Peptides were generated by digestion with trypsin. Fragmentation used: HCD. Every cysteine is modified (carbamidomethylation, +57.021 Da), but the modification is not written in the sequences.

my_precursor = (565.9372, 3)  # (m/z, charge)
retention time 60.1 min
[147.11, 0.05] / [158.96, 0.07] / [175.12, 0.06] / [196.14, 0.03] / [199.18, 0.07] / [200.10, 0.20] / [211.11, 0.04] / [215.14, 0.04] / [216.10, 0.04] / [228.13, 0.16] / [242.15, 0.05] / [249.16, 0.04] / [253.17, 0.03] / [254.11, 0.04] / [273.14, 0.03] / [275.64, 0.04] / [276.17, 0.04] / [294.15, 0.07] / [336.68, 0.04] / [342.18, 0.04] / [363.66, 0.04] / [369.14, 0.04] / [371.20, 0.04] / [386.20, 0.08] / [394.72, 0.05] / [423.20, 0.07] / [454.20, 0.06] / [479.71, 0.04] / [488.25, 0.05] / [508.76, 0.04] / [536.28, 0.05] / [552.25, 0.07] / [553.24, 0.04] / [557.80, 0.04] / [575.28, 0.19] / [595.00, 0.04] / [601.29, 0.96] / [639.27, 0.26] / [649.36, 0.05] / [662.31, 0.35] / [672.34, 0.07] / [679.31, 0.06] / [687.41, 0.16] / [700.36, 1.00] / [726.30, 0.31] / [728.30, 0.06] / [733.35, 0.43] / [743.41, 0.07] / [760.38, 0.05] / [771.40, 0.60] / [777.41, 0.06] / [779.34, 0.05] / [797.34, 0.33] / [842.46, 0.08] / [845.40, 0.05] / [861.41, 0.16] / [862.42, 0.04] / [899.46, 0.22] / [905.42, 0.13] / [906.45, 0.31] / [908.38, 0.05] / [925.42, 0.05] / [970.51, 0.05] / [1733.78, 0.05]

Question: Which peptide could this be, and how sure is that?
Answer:
#1 IRDTDVAQASSEM[+15.9949]TR, 99%

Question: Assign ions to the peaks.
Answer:
175.12: y1
276.17: y2
423.20: y3
552.25: y4
639.27: y5
726.30: y6
363.66: y6²⁺
797.34: y7
925.42: y8
601.29: b5
700.36: b6
771.40: b7
386.20: b7²⁺
899.46: b8
970.51: b9
488.25: y4-CH4SO
575.28: y5-CH4SO
662.31: y6-CH4SO
733.35: y7-CH4SO
779.34: y7-H2O
861.41: y8-CH4SO
908.38: y8-NH3
454.20: y8-H2O²⁺
253.17: b2-NH3
342.18: b6-NH3²⁺
743.41: a7
200.10: internal AQ

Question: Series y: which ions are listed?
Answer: y1, y2, y3, y4, y5, y6, y7 and y8.